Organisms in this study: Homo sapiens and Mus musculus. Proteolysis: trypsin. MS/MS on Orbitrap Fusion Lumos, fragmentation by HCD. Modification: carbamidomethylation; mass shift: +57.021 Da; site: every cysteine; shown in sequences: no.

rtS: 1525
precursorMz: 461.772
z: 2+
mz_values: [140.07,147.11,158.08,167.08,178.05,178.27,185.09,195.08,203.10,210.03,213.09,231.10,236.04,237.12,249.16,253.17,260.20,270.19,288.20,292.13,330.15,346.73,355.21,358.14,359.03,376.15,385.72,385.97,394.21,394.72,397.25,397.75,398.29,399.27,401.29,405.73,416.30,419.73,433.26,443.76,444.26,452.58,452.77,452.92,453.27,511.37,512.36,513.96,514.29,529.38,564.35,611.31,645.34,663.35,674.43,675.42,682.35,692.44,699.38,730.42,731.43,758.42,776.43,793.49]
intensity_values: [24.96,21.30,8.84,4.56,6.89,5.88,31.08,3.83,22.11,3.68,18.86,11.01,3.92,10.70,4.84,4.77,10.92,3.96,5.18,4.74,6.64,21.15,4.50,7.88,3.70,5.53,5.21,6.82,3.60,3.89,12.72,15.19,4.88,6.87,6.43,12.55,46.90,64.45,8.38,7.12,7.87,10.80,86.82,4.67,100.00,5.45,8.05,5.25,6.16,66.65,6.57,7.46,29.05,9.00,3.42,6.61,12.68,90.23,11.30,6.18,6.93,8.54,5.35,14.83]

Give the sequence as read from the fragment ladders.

Precursor neutral mass is 921.529 Da (m/z 461.772, charge state 2+).

y series | from C-terminus | start H2O + H+ (19.018):
y1 147.11: +128.09 = K
y2 260.20: +113.09 = L/I
y3 416.30: +156.10 = R
y4 529.38: +113.08 = L/I
y5 692.44: +163.06 = Y
y6 793.49: +101.05 = T
Delta mass, final y ion to intact peptide (MH+): 129.05 = E

From the N-terminus, the b series, with one proton (1.007) as its origin:
b2 231.10: +230.09 = maybe E + T, or M + V; order not shown
b 663.35: +432.25 = residues left unassigned
b 776.43: +113.08 = L/I
What remains between the final b ion and the whole peptide (MH+, less water)? 128.10 = K

The matched sequence, ETYLRIK, has a theoretical mass of 921.528 Da. These steps cannot tell L from I.

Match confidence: 99%
Fragment assignments: p-18^2 M+1 453.27 | y5 692.44 | p-18^2 452.77 | y4 529.38 | y3 416.30 | b5-18 645.34 | a2 203.10 | y1 147.11 | y5^2 346.73 | b2-18 213.09 | y6 793.49 | y6^2 397.25 | b2 231.10 | y2 260.20 | b5 663.35 | b6-18 758.42 | internal-YLR 433.26 | y4-17 512.36 | y3-17 399.27 | y5-17 675.42 | b3-18 376.15 | y4-18 511.37 | b6 776.43 | y3-18 398.29 | internal-LR 270.19